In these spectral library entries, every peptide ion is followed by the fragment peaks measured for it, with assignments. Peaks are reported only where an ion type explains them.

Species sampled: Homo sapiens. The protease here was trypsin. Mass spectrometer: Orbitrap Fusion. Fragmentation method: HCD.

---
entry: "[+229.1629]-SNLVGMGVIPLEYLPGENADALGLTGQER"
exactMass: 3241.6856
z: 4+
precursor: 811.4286
moz: [104.053, 136.075, 175.118, 183.149, 211.144, 340.186, 489.241, 503.249, 544.329, 584.232, 590.289, 616.335, 643.398, 700.419, 703.375, 760.394, 764.373, 831.464, 873.477, 888.481, 944.512, 987.549, 1059.542, 1100.634, 1527.740]
rel_int: [12, 10, 13, 18, 19, 42, 24, 28, 13, 17, 26, 14, 25, 37, 13, 73, 22, 19, 32, 86, 28, 100, 18, 72, 70]
ion: ["Imm-M", "Imm-Y", "y1", "internal IP-CO", "internal IP", "internal PLE", "y4", "internal PLEY", "b3", "internal PGENAD", "y5", "internal PLEYL", "b4", "b5", "y6", "y7", "y15^2", "b6", "y8", "b7", "y9", "b8", "y10", "b9", "y15"]
Certainty: 0.99

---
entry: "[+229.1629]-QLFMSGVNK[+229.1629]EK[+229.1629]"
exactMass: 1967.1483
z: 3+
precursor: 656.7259
moz: [230.170, 330.233, 358.228, 376.275, 471.313, 488.814, 505.318, 610.375, 618.383, 651.052, 675.895, 749.427, 805.969, 806.475]
rel_int: [100, 11, 43, 61, 24, 10, 15, 12, 17, 31, 19, 42, 48, 52]
ion: ["tag ion", "a1", "b1", "y1", "b2", "y4^2", "y2", "y7^2", "b3", "precursor-NH3^3", "y8^2", "b4", "y10^2", "y10^2 M+1"]
Certainty: 0.99